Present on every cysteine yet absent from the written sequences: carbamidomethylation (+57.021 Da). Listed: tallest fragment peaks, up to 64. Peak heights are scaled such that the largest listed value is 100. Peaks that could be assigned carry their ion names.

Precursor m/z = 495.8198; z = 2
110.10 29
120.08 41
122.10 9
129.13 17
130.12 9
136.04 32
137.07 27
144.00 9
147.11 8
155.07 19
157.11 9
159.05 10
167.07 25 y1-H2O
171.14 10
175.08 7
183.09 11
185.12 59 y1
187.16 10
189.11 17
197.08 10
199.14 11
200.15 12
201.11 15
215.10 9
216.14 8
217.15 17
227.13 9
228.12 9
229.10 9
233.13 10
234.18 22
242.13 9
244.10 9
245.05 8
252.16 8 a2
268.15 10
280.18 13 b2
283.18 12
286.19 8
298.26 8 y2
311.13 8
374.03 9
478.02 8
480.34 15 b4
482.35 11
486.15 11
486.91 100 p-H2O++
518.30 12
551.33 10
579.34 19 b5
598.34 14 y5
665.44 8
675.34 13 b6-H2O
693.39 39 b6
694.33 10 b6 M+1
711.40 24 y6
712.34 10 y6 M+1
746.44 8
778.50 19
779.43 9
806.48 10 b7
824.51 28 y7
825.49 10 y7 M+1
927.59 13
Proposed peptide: R[+10.0083]LLSVNIR[+10.0083] 99%
Theoretical neutral mass: 989.6249 Da; Error: +0.2 ppm; Matched intensity: 41%; Bond coverage: 7 of 7; Source protein: Bifunctional glutamate/proline--tRNA ligase (EPRS1, P07814); Organism: Homo sapiens; Observed mass: 989.625 Da

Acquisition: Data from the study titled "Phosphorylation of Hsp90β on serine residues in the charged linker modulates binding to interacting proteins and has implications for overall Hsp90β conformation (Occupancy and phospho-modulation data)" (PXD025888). The sample comes from Homo sapiens. Measured on Orbitrap Fusion. MS2 resolution: low (0.5 m/z tolerance).